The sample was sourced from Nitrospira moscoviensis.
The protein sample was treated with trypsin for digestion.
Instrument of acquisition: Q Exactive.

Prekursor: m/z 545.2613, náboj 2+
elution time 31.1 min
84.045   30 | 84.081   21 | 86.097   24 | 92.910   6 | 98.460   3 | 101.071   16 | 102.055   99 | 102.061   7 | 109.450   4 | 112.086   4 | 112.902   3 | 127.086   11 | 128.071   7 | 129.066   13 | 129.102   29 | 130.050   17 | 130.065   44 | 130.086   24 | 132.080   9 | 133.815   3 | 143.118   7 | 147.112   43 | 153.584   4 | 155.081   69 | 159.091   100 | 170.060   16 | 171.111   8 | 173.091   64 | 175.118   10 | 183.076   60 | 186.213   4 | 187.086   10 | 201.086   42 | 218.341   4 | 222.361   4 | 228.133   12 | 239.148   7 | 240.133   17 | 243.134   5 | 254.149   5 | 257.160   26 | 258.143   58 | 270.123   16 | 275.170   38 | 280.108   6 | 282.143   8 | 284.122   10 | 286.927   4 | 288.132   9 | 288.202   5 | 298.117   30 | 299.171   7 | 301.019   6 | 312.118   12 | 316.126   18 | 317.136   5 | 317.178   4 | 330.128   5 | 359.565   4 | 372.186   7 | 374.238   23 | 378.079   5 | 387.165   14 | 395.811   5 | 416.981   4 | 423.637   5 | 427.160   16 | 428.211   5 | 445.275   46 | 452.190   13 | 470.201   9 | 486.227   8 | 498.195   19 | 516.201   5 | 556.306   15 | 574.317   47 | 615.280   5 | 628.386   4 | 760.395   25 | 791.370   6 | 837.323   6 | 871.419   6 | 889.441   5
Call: EAEWEAVQK (99%)
Formula: C48H72N12O17 | Monoisotopic mass: 1088.5138 Da | Mass error: -5.3 ppm | Explained intensity: 68% | Backbone bonds with an ion: 7 of 8 | From protein: Transcription termination/antitermination protein NusA (nusA, A0A0K2GIS2) | Position in protein: 120-128 | Observed mass: 1088.508 Da | Order not fixed by the main ion series: E1-A2
What each peak is: 159.091 is W immonium, 102.055 is a1, 173.091 is a2, 183.076 is b2-H2O, 258.143 is y2-NH3, 574.317 is y5, 445.275 is y4, 147.112 is y1, 201.086 is b2, 275.170 is y2, 84.045 is E-H2O immonium, 298.117 is int(EW-H2O), 129.102 is y1-H2O, 257.160 is y2-H2O, 760.395 is y6, 130.086 is y1-NH3, 374.238 is y3, 84.081 is K-NH3 immonium, 498.195 is b4-H2O, 316.126 is int(EW), 101.071 is Q immonium, 556.306 is y5-H2O, 387.165 is int(AEW), 312.118 is b3-H2O, 228.133 is int(VQ), 288.132 is int(EW-CO), 171.111 is int(AV), 143.118 is int(AV-CO), 372.186 is y6-NH3 2+, 299.171 is int(AVQ), 871.419 is y7-H2O, 889.441 is y7, 428.211 is int(EAVQ), 330.128 is b3